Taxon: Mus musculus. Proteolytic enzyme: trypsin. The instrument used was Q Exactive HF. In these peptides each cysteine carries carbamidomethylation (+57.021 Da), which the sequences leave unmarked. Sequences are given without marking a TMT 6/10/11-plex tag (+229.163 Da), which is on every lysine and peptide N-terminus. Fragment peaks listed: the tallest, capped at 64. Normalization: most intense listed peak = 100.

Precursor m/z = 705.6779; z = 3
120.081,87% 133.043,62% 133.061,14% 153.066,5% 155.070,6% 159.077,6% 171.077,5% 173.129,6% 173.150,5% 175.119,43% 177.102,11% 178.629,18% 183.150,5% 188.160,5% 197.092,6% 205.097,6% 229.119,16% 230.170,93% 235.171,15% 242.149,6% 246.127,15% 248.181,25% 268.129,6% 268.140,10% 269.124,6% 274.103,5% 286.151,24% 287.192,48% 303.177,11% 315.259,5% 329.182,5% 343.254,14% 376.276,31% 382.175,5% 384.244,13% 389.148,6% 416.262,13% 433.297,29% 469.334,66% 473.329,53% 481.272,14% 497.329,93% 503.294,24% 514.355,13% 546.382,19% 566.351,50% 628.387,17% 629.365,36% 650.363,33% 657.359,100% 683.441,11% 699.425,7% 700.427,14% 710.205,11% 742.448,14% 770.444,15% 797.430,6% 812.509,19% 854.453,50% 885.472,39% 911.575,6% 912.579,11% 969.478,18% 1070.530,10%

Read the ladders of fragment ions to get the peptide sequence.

For precursor m/z 705.6779 and charge 3+: neutral mass 2114.012 Da.

The y ions, taken from the C-terminus, build up from water plus a proton (19.018):
y1 175.119: +156.101 = R
y2 303.177: +128.058 = Q
y3 416.262: +113.085 = L/I
y4 503.294: +87.032 = S
y5 650.363: +147.069 = F
y6 797.430: +147.067 = F
y7 854.453: +57.023 = G
y8 969.478: +115.025 = D
y9 1070.530: +101.052 = T
Remainder from the last y ion to MH+: 1044.49 = a stretch that the mass alone does not identify

b-ion ladder, read starting at the N-terminus, from a single proton (1.007):
b1 287.192: +286.185 = G with the terminal +229.16
b2 384.244: +97.052 = P
b3 497.329: +113.085 = L/I
b4 657.359: +160.030 = C(+57.02)
b5 770.444: +113.085 = L/I
b6 885.472: +115.028 = D

Joining the ladders at b 885.472 and y 1070.530: 160.02 = C(+57.02)

GPLCIDCTDGFFSLQR matches; calculated mass 2114.013 Da. Caveat: nothing in these steps tells L from I.

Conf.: high
Identified fragments: 175.119 y1, 303.177 y2, 416.262 y3, 503.294 y4, 650.363 y5, 797.430 y6, 854.453 y7, 969.478 y8, 1070.530 y9, 287.192 b1, 384.244 b2, 497.329 b3, 657.359 b4, 770.444 b5, 885.472 b6, 286.151 y2-NH3, 469.334 a3, 629.365 a4, 742.448 a5, 177.102 internal GF-CO, 205.097 internal GF, 229.119 internal ID, 242.149 internal LQ, 274.103 internal TDG, 329.182 internal SLQ, 382.175 internal FFS, 389.148 internal CID, 120.081 immonium F, 133.043 immonium C(cam), 230.170 tag ion